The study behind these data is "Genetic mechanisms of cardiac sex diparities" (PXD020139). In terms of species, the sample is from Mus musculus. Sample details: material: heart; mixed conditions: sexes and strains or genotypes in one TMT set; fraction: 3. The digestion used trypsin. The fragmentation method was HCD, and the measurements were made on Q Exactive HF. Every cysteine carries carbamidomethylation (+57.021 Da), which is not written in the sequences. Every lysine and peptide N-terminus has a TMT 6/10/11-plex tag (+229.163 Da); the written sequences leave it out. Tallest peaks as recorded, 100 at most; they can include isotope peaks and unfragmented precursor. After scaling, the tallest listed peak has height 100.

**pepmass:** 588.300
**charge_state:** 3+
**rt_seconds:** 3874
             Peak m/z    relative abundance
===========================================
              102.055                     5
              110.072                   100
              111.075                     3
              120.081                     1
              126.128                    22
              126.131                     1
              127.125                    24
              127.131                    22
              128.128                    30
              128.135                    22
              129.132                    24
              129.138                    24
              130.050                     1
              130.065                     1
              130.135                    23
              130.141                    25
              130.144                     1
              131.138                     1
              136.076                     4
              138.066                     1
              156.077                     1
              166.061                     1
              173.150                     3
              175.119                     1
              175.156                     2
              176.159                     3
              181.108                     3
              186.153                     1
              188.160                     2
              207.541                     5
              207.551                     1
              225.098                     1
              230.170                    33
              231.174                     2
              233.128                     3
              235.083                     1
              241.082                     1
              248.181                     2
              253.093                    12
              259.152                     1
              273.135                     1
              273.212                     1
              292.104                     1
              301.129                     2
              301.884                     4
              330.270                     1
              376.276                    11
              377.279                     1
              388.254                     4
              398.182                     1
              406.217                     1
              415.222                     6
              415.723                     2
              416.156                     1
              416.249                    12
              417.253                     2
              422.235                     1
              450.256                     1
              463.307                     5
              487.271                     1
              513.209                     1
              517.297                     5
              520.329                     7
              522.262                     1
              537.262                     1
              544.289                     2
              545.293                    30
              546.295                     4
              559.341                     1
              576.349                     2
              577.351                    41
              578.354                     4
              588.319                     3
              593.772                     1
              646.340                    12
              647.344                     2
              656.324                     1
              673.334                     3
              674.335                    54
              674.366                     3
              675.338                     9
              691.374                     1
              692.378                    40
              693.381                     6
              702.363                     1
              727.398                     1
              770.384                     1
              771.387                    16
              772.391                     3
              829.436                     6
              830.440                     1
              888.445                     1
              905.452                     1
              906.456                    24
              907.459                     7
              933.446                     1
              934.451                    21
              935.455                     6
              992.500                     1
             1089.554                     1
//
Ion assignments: 110.07: imm. H; 674.34: b3; 577.35: y4; 692.38: y5; 230.17: cleaved tag; 128.13: reporter; 545.29: b2; 130.14: reporter; 906.46: a5; 129.14: reporter; 127.13: reporter; 129.13: reporter; 130.14: reporter; 128.14: reporter; 126.13: reporter; 127.13: reporter; 934.45: b5; 771.39: b4; 416.25: b1; 253.09: int(HD); 646.34: a3; 376.28: y1; 675.34: b3 isotope; 520.33: y3; 907.46: a5 isotope; 415.22: y6++; 935.46: b5 isotope; 829.44: y6; 693.38: y5 isotope; 517.30: a2; 102.06: imm. E; 463.31: y2; 136.08: imm. Y; 578.35: y4 isotope; 546.30: b2 isotope; 388.25: a1; 111.08: imm. H isotope; 772.39: b4 isotope; 674.37: y5-H2O; 647.34: a3 isotope; 415.72: y6++ isotope; 231.17: cleaved tag isotope; 301.13: int(YH); 417.25: b1 isotope; 992.50: y7; 513.21: int(PYHD); 273.14: int(YH-CO); 398.18: int(PYH); 830.44: y6 isotope; 131.14: reporter; 593.77: b7++; 377.28: y1 isotope; 656.32: b3-H2O; 1089.55: y8; 416.16: int(YHD); 559.34: y4-H2O; 130.14: reporter; 126.13: reporter; 225.10: int(HD-CO); 406.22: y6-H2O++
Proposed peptide: WEEPYHDGGSK, secure, 99%
Mods: only the fixed ones; Molecular formula: C74[13C]8H117N17[15N]2O24; Share of listed intensity explained: 92%; Backbone bonds with an ion: 10 of 10; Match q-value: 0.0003; Source protein: Titin (Ttn, A2ASS6); Protein's organism: Mus musculus; Measured neutral mass: 1761.878 Da